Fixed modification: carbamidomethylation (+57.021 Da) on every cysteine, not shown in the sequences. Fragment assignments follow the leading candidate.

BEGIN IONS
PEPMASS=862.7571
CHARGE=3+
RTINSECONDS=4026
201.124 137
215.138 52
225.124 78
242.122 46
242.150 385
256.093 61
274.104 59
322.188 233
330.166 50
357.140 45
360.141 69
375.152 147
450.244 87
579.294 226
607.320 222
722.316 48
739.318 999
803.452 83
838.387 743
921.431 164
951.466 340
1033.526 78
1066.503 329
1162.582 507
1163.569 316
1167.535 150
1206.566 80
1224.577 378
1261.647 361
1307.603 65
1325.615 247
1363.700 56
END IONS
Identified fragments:
y2 +FR 322.188
y3 +Q 450.244
y4 +E 579.294
y5 +C 739.318
y6 +V 838.387
y7 +L 951.466
y8 +D 1066.503
y9 +T 1167.535
y10 +G 1224.577
y11 +T 1325.615
b2 +LQ 242.150
b5 +VEH 607.320
b7 +PV 803.452
b9 +TE 1033.526
b10 +E 1162.582
b11 +V 1261.647
b21++ 1206.566
y11-H2O 1307.603
b2-NH3 225.124
int VT 201.124
int GTD-H2O 256.093
int GTD 274.104
int VTE 330.166
int TEE 360.141
int TGTD 375.152
Proposed peptides:
- LQVEHPVTEEVTGTDLVCEQFR (confident)
Modified residues: only the fixed ones
Chemical formula: C111H176N30O39S
Monoisotopic mass: 2585.2432 Da
Mass error: +2.4 ppm
Matched intensity: 89%
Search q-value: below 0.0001
Neutral mass: 2585.249 Da
Order not shown by the fragments: L1-Q2, V3-H5, P6-V7, T8-E9

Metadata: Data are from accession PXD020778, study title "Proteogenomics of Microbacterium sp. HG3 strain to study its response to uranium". The sample was obtained from Microbacterium sp. For digestion, trypsin was used. Instrument | Q Exactive HF.